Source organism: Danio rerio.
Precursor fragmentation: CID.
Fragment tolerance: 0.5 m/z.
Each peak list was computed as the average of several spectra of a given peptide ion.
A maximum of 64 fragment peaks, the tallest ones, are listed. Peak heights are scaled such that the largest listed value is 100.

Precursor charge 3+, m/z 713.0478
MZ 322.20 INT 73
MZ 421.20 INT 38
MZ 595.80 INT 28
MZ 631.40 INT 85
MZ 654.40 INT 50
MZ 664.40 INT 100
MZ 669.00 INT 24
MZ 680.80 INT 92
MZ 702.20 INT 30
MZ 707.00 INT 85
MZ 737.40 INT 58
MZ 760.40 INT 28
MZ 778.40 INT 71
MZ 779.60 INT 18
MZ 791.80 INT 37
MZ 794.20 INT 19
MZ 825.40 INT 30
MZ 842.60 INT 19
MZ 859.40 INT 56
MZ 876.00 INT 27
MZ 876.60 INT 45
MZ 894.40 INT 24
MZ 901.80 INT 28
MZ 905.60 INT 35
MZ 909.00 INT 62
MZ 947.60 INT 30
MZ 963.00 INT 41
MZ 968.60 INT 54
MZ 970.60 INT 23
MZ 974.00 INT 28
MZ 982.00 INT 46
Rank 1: TLLNLTDAGYQAVLNEVFR [90%]
Elemental formula: C96H153N25O30
Backbone bonds with an ion: 10 of 18
Stretches of unproven order: T1-L3, N4-L5, T6-A8, G9-Q11, N15-E16
Labelled peaks:
322.20,y(2)
421.20,y(3)
664.40,y(5)
876.60,y(7)
947.60,y(8)
791.80,y(14)++
905.60,y(16)++
842.60,b(8)
595.80,b(11)++
631.40,b(12)++
680.80,b(13)++
737.40,b(14)++
982.00,b(18)++
760.40,y(6)-NH3